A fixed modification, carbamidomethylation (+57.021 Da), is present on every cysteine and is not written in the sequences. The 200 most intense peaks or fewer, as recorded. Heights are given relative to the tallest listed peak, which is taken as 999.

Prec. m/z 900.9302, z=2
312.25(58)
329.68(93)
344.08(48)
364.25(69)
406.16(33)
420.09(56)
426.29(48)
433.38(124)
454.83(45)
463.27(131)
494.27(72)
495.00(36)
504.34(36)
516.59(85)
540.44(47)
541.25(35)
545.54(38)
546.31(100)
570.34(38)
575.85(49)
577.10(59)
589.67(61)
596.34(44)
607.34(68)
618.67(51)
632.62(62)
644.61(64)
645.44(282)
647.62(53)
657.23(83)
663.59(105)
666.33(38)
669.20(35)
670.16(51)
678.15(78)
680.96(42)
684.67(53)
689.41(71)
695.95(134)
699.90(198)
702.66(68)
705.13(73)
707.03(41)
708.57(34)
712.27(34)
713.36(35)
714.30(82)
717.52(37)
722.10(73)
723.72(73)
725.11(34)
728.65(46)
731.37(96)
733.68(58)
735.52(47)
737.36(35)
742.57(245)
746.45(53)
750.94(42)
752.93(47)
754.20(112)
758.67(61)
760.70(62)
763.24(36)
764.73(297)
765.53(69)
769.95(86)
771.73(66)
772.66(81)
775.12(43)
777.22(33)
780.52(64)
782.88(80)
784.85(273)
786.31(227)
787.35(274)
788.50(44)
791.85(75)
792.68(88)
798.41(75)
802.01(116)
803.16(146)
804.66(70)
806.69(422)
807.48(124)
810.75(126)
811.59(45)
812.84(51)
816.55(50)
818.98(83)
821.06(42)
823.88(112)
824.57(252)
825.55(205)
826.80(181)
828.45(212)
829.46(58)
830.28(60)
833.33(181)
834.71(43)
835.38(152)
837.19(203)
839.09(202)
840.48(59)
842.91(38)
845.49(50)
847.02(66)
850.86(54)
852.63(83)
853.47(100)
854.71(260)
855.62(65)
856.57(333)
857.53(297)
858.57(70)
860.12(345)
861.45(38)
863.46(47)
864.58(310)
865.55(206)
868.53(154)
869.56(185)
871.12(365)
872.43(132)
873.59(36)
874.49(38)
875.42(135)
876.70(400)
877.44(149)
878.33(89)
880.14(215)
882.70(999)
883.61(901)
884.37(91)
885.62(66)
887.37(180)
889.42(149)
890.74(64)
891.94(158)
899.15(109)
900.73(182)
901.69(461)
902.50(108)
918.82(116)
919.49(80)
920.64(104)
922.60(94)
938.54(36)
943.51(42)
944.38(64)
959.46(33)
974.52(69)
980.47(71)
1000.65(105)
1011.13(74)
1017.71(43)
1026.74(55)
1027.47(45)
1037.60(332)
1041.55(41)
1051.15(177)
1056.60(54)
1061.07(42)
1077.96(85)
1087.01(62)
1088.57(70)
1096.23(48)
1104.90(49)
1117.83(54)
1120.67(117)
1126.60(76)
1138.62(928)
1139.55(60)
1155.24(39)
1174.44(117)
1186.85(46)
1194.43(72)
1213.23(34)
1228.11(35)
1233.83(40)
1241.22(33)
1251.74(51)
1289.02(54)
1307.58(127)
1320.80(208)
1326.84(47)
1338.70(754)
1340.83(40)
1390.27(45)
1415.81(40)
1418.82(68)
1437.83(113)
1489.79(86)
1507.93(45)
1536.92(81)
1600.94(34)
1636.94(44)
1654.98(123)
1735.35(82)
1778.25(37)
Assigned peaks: no ion series assigned
Suggested sequence: no reliable match

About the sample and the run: Enzyme used for proteolysis: trypsin. Acquisition: CID on LTQ Orbitrap Elite. Fragments were measured at unit resolution, so match them within 0.5 m/z.